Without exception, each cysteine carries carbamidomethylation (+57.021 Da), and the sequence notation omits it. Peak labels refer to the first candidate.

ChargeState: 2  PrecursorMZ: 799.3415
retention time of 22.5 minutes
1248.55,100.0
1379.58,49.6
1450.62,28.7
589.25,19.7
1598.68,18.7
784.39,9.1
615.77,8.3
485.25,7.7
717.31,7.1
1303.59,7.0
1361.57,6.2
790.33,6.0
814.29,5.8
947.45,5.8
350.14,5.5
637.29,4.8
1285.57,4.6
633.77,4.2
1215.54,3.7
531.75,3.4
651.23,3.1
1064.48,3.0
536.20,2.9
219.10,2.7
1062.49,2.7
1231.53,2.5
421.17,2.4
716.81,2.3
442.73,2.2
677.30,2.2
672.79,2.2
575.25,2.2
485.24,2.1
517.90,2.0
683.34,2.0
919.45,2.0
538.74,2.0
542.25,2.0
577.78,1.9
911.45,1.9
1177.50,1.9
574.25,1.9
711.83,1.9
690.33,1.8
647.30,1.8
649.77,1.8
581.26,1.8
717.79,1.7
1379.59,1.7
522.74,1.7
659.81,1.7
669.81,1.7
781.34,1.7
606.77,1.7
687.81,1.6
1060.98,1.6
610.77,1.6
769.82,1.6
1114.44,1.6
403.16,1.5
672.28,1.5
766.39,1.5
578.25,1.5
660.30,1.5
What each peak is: y2+ +AE 219.10, y3+ +M 350.14, y5+ +DA 536.20, y6+ +D 651.23, y7+ +Y 814.29, b5+ 485.25, b7+ +PT 683.34, b8+ +T 784.39, b9+ +Y 947.45, b10+ +D 1062.49, b10++ 531.75, b11+ +D 1177.50, b11++ 589.25, b12+ +A 1248.55, b13+ +M 1379.59, b14+ +A 1450.62, y4-H2O+ 403.16, b8-H2O+ 766.39, b10-H2O++ 522.74, b12-NH3+ 1231.53, b12-H2O++ 615.77, b13-H2O+ 1361.57, b14-H2O++ 716.81, b14-NH3++ 717.31, a9+ 919.45, p-H2O++ 790.33, internal PTTYD 578.25, internal PSPTTY 647.30
Proposed sequence: SGRPSPTTYDDAMAE
Match confidence: 0.99
Chemical formula: C65H100N18O27S | Bonds covered: 9 of 14 | Protein: Threonylcarbamoyl-AMP synthase (CCNA_03501, A0A0H3CDG1) | Location: 155-169 | Organism: Caulobacter vibrioides | Termini: one end was not made by the enzyme | Order not shown by the fragments: S1-S5, P6-T7

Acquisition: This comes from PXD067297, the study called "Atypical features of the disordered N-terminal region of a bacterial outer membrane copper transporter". Source species: Caulobacter vibrioides NA1000. The sample: strain: NA1000; medium: PYE. Digest: trypsin. Note that the instrument was timsTOF Pro.